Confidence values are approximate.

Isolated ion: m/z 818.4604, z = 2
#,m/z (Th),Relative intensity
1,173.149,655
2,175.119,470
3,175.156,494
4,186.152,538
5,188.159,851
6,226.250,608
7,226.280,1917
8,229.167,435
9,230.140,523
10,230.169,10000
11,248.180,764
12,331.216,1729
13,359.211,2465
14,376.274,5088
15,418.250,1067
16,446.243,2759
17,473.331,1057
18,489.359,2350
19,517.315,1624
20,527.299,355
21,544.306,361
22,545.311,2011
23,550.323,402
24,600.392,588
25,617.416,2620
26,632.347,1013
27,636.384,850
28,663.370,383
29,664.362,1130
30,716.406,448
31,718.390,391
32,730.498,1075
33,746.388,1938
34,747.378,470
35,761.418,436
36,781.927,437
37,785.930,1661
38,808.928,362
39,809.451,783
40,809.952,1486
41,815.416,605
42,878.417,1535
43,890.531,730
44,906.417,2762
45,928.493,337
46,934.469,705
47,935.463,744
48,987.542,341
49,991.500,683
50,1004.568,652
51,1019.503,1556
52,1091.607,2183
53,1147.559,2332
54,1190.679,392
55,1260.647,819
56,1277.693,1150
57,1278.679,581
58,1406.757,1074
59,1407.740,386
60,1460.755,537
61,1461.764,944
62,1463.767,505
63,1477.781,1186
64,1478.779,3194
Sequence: [+229.1629]-ESVSNC[+57.0215]IQLK[+229.1629] (very strong)
Chemical formula: C64[13C]8H124N16[15N]2O22S
Monoisotopic mass: 1634.9067 Da
Error: -0.3 ppm
Intensity explained: 68%
Backbone bonds with an ion: 9 of 9
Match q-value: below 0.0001
Source protein: Malignant T-cell-amplified sequence 2 (MCTS2, A0A3B3IRV3)
Location: 9-18
Protein's organism: Homo sapiens
Precursor neutral mass: 1634.906 Da
Residues the ladder does not order: none
Annotation:
230.169,intact tag
331.216,a1
359.211,b1
376.274,y1
418.250,a2
446.243,b2
489.359,y2
517.315,a3
527.299,b3-H2O
545.311,b3
600.392,y3-NH3
617.416,y3
632.347,b4
718.390,a5
730.498,y4
746.388,b5
809.451,precursor-H2O 2+
809.952,precursor-NH3 2+
878.417,a6
890.531,y5
906.417,b6
987.542,y6-NH3
991.500,a7
1004.568,y6
1019.503,b7
1091.607,y7
1147.559,b8
1190.679,y8
1260.647,b9
1277.693,y9

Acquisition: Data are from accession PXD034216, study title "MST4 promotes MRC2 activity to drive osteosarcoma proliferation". The sample was obtained from Homo sapiens. Sample conditions: strain: SaOS-2; material: osteosarcoma cells; tmt mix: MST4 overexpression and empty vector control, three replicates each. Enzyme: trypsin. Tandem mass spectra were obtained on Orbitrap Fusion by means of HCD fragmentation.